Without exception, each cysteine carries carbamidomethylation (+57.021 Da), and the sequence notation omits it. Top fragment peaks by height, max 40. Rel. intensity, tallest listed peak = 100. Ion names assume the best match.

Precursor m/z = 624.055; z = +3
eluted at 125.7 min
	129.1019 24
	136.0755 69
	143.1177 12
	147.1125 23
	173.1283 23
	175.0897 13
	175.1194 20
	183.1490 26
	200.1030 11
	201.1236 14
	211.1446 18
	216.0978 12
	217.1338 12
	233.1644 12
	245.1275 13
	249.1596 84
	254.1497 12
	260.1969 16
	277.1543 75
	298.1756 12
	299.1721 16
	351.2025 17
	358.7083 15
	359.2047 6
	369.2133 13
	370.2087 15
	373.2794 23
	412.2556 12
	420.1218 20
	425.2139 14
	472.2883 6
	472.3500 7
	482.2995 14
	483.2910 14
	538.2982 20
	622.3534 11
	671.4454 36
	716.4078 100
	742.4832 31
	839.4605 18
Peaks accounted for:
  249.1596 a2
  277.1543 b2
  136.0755 imm Y
  671.4454 y7
  742.4832 y8
  183.1490 int. LP-28
  129.1019 y1-18
  173.1283 int. LS-28
  147.1125 y1
  373.2794 y3
  211.1446 int. LP
  299.1721 int. VAGA
  260.1969 y2
  482.2995 int. PLSAL
  201.1236 int. LS
  369.2133 int. PLSA
  298.1756 int. PLS
  200.1030 int. AGA
  472.3500 y4
Best hit: YLLPLSALGTVAGAAVLLK
Estimated probability: 0.90
Elemental formula: C89H152N20O23
Matched intensity: 59%
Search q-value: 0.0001
Protein: Retinol dehydrogenase 13 (RDH13, Q8NBN7)
Order taken from the database: Y1-L2, L3-V11, G13-A15

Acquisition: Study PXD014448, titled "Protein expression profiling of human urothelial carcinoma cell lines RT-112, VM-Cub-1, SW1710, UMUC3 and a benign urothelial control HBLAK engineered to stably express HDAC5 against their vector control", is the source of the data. The material is from Homo sapiens. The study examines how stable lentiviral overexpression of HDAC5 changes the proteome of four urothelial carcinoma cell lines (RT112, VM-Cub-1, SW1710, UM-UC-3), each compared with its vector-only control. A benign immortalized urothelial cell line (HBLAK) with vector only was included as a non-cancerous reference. Recorded for this sample: strain: UM-UC-3; material: cultured cells; genotype: HDAC5 overexpression (lentiviral); health: urothelial carcinoma; medium: DMEM GlutaMAX with 10% fetal calf serum. The peptides come from proteins digested with trypsin. Fragmentation: HCD; instrument: Q Exactive.